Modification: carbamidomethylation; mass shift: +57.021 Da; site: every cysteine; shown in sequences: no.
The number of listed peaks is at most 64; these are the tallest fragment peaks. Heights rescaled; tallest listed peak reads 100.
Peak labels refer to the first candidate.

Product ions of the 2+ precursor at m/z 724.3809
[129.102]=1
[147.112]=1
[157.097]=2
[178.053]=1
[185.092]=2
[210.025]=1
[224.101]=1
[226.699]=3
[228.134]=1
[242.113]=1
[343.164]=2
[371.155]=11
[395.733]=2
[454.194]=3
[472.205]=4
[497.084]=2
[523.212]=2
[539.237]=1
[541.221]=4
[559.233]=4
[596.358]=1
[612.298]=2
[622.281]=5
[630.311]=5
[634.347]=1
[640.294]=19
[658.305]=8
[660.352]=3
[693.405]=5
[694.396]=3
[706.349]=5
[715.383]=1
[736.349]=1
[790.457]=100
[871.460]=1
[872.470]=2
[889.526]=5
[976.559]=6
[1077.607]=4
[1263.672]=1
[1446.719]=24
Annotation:
  596.358 y6
  693.405 y7 +P
  790.457 y8 +P
  395.733 y8++
  889.526 y9 +V
  976.559 y10 +S
  1077.607 y11 +T
  1263.672 y13 +GE
  185.092 b2 +PS
  242.113 b3 +G
  371.155 b4 +E
  472.205 b5 +T
  559.233 b6 +S
  658.305 b7 +V
  224.101 b3-H2O
  454.194 b5-H2O
  541.221 b6-H2O
  640.294 b7-H2O
  157.097 a2
  343.164 a4
  630.311 a7
  715.383 p-H2O++
  228.134 int AVG
Putative peptide: PSGETSVPPPPAVGR
Conf.: almost certain, 99%
Modifications: none; Monoisotopic mass: 1446.7467 Da; Matched intensity: 76%; Cleavages seen: 8 of 14; Protein: Ataxin-2-like protein (ATXN2L, Q8WWM7); Location: 429-443; Species: Homo sapiens; Measured neutral mass: 1446.747 Da; Order not fixed by the main ion series: P1-S2, P10-R15

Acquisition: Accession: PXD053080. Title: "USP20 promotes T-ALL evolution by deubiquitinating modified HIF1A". Species: Homo sapiens. Experimental condition: material: cell lysate immunoprecipitate; genotype: USP20-Flag overexpression; treatment: control IgG pull-down. Digestion enzyme: trypsin. Spectrometer: Orbitrap Exploris 480. Fragments with a clear isotope pattern were recalculated as singly charged ions.